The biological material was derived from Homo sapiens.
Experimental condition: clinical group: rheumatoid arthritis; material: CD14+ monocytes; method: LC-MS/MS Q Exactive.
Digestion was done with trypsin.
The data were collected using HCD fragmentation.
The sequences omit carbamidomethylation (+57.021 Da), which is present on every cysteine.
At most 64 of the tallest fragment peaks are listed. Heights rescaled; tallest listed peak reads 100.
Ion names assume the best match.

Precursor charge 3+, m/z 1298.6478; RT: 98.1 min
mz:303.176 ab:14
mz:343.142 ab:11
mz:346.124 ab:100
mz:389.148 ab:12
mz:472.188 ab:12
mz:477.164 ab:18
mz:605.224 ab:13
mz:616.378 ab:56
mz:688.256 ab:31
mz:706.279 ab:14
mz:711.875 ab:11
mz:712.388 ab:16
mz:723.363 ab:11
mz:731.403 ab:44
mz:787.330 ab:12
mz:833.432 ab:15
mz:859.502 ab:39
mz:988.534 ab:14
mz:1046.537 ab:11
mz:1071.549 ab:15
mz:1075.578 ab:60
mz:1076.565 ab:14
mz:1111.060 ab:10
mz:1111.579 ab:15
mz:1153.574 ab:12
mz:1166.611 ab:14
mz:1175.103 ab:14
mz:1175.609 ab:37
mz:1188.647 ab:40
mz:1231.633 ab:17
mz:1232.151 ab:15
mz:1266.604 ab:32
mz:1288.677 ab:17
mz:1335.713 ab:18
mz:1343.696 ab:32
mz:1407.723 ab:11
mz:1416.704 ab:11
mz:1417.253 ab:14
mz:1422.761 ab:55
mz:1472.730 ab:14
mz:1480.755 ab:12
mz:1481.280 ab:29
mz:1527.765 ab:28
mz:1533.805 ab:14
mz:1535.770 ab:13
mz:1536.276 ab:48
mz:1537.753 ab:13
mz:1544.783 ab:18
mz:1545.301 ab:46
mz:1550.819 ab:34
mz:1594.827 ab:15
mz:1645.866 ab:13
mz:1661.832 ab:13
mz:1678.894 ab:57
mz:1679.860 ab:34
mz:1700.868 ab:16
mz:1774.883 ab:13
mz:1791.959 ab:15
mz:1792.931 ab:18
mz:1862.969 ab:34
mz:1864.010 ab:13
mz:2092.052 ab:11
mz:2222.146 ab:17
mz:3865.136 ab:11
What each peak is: y2 (303.176), y5 (616.378), y6 (731.403), y7 (859.502), y8 (988.534), y9 (1075.578), y10 (1188.647), y11 (1335.713), y12 (1422.761), y12++ (711.875), y13 (1550.819), y14 (1678.894), y15 (1791.959), y16 (1862.969), y18++ (1046.537), y19++ (1111.060), y20++ (1175.609), y21++ (1232.151), y22++ (1288.677), y24++ (1417.253), y25++ (1481.280), y26++ (1545.301), y27++ (1594.827), y30++ (1774.883), b3 (346.124), b4 (477.164), b5 (605.224), b6 (706.279), y13-NH3 (1533.805), y14-NH3 (1661.832), y20-H2O++ (1166.611), y23-H2O++ (1343.696), y25-NH3++ (1472.730), y26-H2O++ (1536.276), y29-NH3++ (1700.868), b6-H2O (688.256), b7-H2O (787.330), internal-EMQ (389.148)
Top hit: SEEMQTVQQEQLLQ(deam)ETQALQQSFLSEKDSLLQR (about even); SEEMQTVQQEQLLQETQ(deam)ALQQSFLSEKDSLLQR (less likely); SEEMQTVQQEQ(deam)LLQETQALQQSFLSEKDSLLQR (less likely); SEEMQTVQQEQLLQETQALQQSFLSEKDSLLQR via the M+1 peak (less likely)